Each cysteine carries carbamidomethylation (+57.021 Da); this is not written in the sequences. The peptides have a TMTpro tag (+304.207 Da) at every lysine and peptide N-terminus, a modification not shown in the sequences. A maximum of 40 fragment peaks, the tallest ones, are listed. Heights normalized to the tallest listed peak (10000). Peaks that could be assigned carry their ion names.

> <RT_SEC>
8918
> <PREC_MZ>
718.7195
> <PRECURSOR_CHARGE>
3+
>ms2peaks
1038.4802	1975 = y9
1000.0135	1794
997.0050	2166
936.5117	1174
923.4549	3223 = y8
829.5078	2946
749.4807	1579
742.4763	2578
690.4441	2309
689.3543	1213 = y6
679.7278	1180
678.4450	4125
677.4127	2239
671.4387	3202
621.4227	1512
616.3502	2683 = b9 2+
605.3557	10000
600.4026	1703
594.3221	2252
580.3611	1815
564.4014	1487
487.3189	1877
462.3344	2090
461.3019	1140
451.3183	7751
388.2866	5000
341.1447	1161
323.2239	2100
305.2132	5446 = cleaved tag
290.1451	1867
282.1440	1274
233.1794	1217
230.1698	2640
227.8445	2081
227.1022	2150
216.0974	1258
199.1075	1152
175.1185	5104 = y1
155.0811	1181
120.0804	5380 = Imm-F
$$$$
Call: RVGTEGLVDSFSQGLER
Posterior probability: 90%
Also possible: none found
Mods: only the fixed ones
Monoisotopic mass: 2153.1401 Da
Explained intensity: 24%
Cleavages seen: 4 of 16
Protein match: Serine/threonine-protein phosphatase 6 regulatory subunit 2 (PPP6R2, O75170)
Organism: Homo sapiens

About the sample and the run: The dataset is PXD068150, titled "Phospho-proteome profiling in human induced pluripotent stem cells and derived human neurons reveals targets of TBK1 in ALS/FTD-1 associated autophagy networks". Organism of origin: Homo sapiens. Experimental condition: method: TMTpro 18-plex, Orbitrap HCD MS2. Cleaved with trypsin. Fragmentation used: HCD.